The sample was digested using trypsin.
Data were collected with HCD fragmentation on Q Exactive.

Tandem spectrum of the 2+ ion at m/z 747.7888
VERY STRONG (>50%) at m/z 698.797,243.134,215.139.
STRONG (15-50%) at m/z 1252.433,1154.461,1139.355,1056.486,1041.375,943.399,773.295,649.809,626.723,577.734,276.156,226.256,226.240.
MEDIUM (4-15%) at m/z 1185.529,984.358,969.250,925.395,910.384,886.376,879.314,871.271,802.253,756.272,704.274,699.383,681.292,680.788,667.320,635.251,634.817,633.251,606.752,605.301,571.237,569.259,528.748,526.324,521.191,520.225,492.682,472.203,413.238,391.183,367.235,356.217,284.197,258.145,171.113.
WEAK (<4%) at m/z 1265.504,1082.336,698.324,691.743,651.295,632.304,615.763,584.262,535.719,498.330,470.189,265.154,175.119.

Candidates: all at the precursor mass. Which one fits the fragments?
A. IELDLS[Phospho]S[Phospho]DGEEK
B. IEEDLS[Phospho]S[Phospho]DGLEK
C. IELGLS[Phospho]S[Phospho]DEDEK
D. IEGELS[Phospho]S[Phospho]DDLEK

Best fit: C

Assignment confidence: 0.99
Peak identities:
internal LG 171.113
a2 215.139
b2 243.134
y2-H2O 258.145
y2 276.156
internal LGL 284.197
b3 356.217
y3 391.183
b4 413.238
y8-H3PO4²⁺ 492.682
a5 498.330
y4 520.225
y9-H3PO4²⁺ 521.191
b5 526.324
y10-H3PO4²⁺ 577.734
y10²⁺ 626.723
y5 635.251
precursor-H3PO4²⁺ 698.797
y6-H3PO4 704.274
y6 802.253
y7-H3PO4 871.271
y7 969.250
y8-H3PO4 984.358
y9-H3PO4 1041.375
y8 1082.336
y9 1139.355
y10-H3PO4 1154.461
y10 1252.433